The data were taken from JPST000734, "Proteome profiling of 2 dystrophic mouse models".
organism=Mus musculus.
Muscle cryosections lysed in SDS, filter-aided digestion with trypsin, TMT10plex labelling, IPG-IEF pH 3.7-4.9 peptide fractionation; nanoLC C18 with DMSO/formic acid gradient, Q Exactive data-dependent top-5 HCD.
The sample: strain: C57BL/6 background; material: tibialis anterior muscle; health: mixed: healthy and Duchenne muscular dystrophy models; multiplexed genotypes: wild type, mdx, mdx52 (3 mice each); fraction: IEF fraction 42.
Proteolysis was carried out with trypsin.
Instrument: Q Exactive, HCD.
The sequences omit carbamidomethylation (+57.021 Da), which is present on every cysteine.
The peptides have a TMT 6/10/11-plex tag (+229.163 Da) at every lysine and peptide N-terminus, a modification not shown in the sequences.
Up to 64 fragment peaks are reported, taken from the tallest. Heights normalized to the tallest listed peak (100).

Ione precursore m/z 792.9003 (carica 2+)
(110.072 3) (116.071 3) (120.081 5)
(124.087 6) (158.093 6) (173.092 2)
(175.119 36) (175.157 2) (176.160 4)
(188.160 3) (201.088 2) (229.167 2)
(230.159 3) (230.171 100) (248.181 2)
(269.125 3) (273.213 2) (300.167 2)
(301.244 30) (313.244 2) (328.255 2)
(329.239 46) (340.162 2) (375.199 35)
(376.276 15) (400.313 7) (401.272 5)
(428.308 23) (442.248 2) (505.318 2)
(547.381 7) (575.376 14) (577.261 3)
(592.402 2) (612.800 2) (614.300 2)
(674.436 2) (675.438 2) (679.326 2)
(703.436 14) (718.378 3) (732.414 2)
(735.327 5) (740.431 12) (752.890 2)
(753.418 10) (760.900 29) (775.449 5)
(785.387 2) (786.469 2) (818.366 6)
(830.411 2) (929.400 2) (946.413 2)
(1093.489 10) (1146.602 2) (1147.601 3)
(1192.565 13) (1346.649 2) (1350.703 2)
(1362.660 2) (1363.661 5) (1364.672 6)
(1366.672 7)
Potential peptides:
#1 VVFQM[+15.9949]GTSDAER, probability 99%
PTMs: oxidation on M5
Precursor error: +2.8 ppm
Share of listed intensity explained: 74%
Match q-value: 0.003
Protein match: tRNA-dihydrouridine(20) synthase [NAD(P)+]-like (Dus2, Q9D7B1)
Species: Mus musculus
Peaks accounted for: y1 at 175.119 | y3 at 375.199 | y5 at 577.261 | y7 at 735.327 | b1 at 329.239 | b2 at 428.308 | b3 at 575.376 | b4 at 703.436 | y1-NH3 at 158.093 | y8-CH4SO at 818.366 | y10-CH4SO at 1093.489 | y11-CH4SO at 1192.565 | b5-CH4SO at 786.469 | b9-CH4SO at 1146.602 | a1 at 301.244 | a2 at 400.313 | a3 at 547.381 | a4 at 675.438 | parent-CH4SO 2+ at 760.900 | int AE-CO at 173.092 | int AE at 201.088 | imm. F at 120.081 | cleaved tag at 230.171 | b9-CH4SO isotope at 1147.601